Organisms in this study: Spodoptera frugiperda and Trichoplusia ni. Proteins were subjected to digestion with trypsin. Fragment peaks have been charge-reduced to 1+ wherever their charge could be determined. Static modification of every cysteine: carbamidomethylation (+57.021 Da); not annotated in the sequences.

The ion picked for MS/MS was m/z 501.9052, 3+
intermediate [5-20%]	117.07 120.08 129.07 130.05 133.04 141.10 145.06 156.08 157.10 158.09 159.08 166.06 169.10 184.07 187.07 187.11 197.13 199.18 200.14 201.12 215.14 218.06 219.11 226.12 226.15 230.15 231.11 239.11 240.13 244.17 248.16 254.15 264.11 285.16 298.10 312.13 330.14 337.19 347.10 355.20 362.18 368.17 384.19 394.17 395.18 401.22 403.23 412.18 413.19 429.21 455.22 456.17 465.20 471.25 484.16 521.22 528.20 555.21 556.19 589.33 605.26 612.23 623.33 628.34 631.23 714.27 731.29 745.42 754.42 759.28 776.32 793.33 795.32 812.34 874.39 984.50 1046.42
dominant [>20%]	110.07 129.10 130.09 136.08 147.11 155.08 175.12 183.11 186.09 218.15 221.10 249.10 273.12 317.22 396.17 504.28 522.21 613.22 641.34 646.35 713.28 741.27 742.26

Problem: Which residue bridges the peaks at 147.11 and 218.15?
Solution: The gap is 71.04, which matches alanine (A), residue mass 71.04.

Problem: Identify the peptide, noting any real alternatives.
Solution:
1. QFHCGEVGSGQVAK	confident, 99%

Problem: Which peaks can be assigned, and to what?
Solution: 147.11 (y1), 218.15 (y2), 317.22 (y3), 589.33 (y6), 646.35 (y7), 745.42 (y8), 413.19 (b3), 759.28 (b6), 129.10 (y1-H2O), 130.09 (y1-NH3), 200.14 (y2-H2O), 201.12 (y2-NH3), 628.34 (y7-H2O), 395.18 (b3-H2O), 396.17 (b3-NH3), 555.21 (b4-H2O), 556.19 (b4-NH3), 612.23 (b5-H2O), 613.22 (b5-NH3), 741.27 (b6-H2O), 742.26 (b6-NH3), 731.29 (a6), 273.12 (SGQ internal), 330.14 (GSGQ internal), 347.10 (CGE internal), 484.16 (HCGE internal), 110.07 (immonium H), 120.08 (immonium F), 133.04 (immonium C(cam))

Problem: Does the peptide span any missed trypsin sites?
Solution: No.

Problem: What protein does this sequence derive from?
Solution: 3-hydroxyisobutyrate dehydrogenase (LOC118264573, A0A9R0CXU1, Spodoptera frugiperda), residues 178 to 191; the same sequence is also encoded elsewhere (other genes: 1).